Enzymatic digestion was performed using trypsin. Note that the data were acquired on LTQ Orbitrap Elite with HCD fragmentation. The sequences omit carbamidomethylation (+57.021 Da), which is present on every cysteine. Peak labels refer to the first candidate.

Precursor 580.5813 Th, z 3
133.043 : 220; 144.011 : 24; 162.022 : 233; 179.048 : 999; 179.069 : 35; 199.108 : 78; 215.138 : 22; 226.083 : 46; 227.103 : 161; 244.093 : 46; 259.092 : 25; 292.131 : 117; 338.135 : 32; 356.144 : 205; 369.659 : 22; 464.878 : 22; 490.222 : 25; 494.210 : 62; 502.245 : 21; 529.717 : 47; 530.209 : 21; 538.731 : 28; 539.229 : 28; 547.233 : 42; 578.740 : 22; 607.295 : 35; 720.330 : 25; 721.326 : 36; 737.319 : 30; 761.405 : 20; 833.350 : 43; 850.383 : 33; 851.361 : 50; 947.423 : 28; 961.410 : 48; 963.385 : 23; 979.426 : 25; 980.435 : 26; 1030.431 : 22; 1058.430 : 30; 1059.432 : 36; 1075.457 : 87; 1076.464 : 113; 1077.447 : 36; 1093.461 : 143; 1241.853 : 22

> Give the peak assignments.
* 179.048 = y(1) +C
* 292.131 = y(2) +L
* 244.093 = b(2) +EN
* 737.319 = b(6)
* 851.361 = b(7) +N
* 979.426 = b(8) +Q
* 1093.461 = b(9) +N
* 547.233 = b(9) 2+
* 226.083 = b(2)-H2O
* 833.350 = b(7)-H2O
* 961.410 = b(8)-H2O
* 1075.457 = b(9)-H2O
* 199.108 = internal PE-CO
* 227.103 = internal PE
* 259.092 = internal EE
* 338.135 = internal PEE-H2O
* 356.144 = internal PEE
* 494.210 = internal HNQN
* 133.043 = imm(C(cam))
* 980.435 = b(8) isotope
* 1076.464 = b(9)-H2O isotope

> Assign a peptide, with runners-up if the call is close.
{"ENENIHNQNPEELC": 0.99}

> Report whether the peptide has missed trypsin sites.
Missed cleavages: none.

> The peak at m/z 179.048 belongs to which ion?
Peak at m/z 179.048, assigned y(1): the last residue (C), charge 1+.

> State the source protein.
Bridging integrator 2 (BIN2, Q9UBW5), residues 483 to 496.

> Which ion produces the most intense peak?
That's y(1) at m/z 179.048, in other words the last residue (C), charge 1+.